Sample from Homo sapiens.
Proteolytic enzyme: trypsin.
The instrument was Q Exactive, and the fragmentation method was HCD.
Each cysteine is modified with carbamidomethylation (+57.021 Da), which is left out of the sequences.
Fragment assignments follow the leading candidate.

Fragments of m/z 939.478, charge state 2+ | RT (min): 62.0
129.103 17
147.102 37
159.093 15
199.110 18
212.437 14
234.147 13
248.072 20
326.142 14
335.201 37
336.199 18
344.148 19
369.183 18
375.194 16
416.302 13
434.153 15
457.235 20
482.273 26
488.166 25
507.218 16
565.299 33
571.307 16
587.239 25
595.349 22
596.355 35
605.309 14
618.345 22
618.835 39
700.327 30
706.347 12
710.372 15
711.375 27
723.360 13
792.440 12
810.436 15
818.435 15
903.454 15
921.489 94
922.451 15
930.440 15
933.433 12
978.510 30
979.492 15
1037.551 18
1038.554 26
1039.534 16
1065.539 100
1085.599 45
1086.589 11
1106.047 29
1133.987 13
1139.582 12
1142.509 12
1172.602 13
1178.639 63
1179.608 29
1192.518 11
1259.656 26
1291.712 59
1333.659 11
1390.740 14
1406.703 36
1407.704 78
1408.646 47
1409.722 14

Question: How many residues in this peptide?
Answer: Peptide length = 17 residues.

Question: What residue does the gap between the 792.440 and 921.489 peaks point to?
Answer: Here the gap is 129.049, a match for glutamate (E) with its residue mass of 129.043.

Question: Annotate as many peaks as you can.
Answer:
- 416.302: y3 +LRK
- 792.440: y6 +FND
- 921.489: y7 +E
- 978.510: y8 +G
- 1065.539: y9 +S
- 1178.639: y10 +I
- 1291.712: y11 +L
- 488.166: b5
- 587.239: b6 +V
- 700.327: b7 +L
- 129.103: y1-H2O

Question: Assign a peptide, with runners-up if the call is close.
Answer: {"DGGEEVLISGEFNDLRK": "secure, 99%"}